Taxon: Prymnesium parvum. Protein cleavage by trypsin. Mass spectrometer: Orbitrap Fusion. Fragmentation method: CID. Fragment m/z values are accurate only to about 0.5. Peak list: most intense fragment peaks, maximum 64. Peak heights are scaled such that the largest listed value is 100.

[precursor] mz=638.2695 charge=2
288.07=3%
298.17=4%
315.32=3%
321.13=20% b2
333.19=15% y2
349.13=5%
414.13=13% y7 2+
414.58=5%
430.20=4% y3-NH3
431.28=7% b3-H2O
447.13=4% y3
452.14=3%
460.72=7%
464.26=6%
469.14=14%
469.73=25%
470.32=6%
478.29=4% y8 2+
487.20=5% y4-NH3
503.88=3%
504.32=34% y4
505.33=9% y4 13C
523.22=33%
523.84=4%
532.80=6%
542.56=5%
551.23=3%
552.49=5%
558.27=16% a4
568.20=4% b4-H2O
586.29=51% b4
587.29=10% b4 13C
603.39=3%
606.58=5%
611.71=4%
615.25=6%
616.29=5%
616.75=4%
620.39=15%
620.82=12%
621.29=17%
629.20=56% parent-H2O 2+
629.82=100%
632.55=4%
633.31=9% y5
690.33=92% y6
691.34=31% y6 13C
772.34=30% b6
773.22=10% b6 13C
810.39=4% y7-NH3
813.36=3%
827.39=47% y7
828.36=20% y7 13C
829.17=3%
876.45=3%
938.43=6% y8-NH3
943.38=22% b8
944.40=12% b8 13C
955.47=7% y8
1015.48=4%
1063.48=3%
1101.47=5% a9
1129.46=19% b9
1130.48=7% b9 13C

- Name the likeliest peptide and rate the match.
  {"[Formyl]-YEQHGEGNWK": "fairly high, 90%"}

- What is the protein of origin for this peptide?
  H(+)-exporting diphosphatase (AB1Y20_003728, A0AB34J831), residues 593 to 602.

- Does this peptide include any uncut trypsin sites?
  No.

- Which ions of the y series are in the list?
  y2, y3, y4, y5, y6, y7 and y8.

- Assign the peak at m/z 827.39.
  What appears at m/z 827.39 is y7, namely the last 7 residues (HGEGNWK), charge 1+.